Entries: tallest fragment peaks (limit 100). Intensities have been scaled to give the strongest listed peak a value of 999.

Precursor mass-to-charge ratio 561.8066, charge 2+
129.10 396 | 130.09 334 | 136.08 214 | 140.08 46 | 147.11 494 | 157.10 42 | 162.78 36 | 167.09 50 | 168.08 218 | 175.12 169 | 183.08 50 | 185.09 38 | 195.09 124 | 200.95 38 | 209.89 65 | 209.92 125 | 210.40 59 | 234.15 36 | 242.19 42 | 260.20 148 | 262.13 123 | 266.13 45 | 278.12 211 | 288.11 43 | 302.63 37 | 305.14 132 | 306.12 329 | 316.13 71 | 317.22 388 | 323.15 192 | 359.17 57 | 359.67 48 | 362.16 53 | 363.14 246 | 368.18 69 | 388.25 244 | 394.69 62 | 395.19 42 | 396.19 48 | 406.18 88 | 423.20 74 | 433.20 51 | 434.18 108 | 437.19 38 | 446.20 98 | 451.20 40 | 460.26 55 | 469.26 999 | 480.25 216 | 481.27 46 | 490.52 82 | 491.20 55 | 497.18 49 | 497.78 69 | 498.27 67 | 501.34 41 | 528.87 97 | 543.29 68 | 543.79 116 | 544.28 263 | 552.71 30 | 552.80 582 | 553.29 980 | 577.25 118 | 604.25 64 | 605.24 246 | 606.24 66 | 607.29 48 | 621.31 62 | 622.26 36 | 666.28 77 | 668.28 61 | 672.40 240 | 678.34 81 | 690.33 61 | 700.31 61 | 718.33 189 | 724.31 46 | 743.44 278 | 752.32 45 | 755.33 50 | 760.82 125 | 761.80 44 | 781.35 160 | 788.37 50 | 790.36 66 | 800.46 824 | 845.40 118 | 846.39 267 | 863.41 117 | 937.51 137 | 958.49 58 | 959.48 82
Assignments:
| m/z | ion |
|---|---|
| 147.11 | y1 |
| 260.20 | y2 |
| 317.22 | y3 |
| 388.25 | y4 |
| 501.34 | y5 |
| 672.40 | y7 |
| 743.44 | y8 |
| 800.46 | y9 |
| 937.51 | y10 |
| 469.26 | y10(2+) |
| 497.78 | y11(2+) |
| 323.15 | b3 |
| 451.20 | b5 |
| 622.26 | b7 |
| 368.18 | b8(2+) |
| 863.41 | b10 |
| 129.10 | y1-H2O |
| 130.09 | y1-NH3 |
| 242.19 | y2-H2O |
| 168.08 | b2-H2O |
| 305.14 | b3-H2O |
| 306.12 | b3-NH3 |
| 362.16 | b4-H2O |
| 363.14 | b4-NH3 |
| 433.20 | b5-H2O |
| 434.18 | b5-NH3 |
| 491.20 | b6-NH3 |
| 604.25 | b7-H2O |
| 605.24 | b7-NH3 |
| 302.63 | b7-H2O(2+) |
| 718.33 | b8-NH3 |
| 359.17 | b8-H2O(2+) |
| 359.67 | b8-NH3(2+) |
| 788.37 | b9-H2O |
| 394.69 | b9-H2O(2+) |
| 395.19 | b9-NH3(2+) |
| 845.40 | b10-H2O |
| 846.39 | b10-NH3 |
| 423.20 | b10-H2O(2+) |
| 958.49 | b11-H2O |
| 552.80 | prec-H2O(2+) |
| 553.29 | prec-NH3(2+) |
| 167.09 | int(GH-CO) |
| 195.09 | int(GH) |
| 266.13 | int(HGA) |
Proposed sequence: QGHGAGNLAGLK
Match probability: 99%
Modifications: none
Error: +4.0 ppm
Backbone bonds with an ion: 10 of 11
From protein: Amino acid transporter heavy chain SLC3A2 (SLC3A2, P08195)
Organism: Homo sapiens
Neutral mass: 1121.599 Da
Cleavage: one end was not made by the enzyme
Order not shown by the fragments: G6-N7

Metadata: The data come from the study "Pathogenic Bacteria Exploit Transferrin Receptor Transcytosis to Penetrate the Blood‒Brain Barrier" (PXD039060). The sample was prepared from Homo sapiens. Experimental condition: strain: HBMEC (human brain microvascular endothelial cells). The protease used was trypsin. Acquisition: HCD on Q Exactive HF.